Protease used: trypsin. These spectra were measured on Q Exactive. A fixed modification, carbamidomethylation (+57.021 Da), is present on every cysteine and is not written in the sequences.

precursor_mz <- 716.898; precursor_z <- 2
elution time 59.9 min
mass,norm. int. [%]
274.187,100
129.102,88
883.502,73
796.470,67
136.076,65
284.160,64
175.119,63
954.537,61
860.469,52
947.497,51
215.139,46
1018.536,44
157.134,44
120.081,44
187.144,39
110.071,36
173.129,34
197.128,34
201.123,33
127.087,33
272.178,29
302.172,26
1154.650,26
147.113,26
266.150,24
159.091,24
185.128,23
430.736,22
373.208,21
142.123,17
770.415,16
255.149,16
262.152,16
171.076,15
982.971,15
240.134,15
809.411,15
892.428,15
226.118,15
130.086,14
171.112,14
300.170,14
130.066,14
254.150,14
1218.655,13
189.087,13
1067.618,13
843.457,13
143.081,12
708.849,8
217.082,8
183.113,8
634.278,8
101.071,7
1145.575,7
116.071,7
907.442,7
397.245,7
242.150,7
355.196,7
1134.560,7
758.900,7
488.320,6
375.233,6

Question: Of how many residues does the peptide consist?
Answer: The peptide is 13 residues long.

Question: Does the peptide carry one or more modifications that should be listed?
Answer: Yes, it has oxidation on M9.

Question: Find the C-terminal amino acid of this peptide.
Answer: The residue is arginine (R).

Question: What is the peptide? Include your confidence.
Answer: ITSLASPQM[+15.9949]ILSR
Confidence: very high
Other contenders: nothing close

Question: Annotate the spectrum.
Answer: {"imm. Q": 101.071, "y1": 175.119, "a2": 187.144, "b2-H2O": 197.128, "b2": 215.139, "y2": 262.152, "b3-H2O": 284.160, "b3": 302.172, "y6-H2O 2+": 373.208, "y3": 375.233, "b4-H2O": 397.245, "y7 2+": 430.736, "y4": 488.320, "y7-CH4SO": 796.470, "y7": 860.469, "y8-CH4SO": 883.502, "y8": 947.497, "y9-CH4SO": 954.537, "y9": 1018.536, "y10-CH4SO": 1067.618, "y11-CH4SO": 1154.650, "y11": 1218.655}

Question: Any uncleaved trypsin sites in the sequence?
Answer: Zero missed sites.

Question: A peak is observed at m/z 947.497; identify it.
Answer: At m/z 947.497 the ion is y8, which denotes the last 8 residues (SPQMILSR), charge 1+.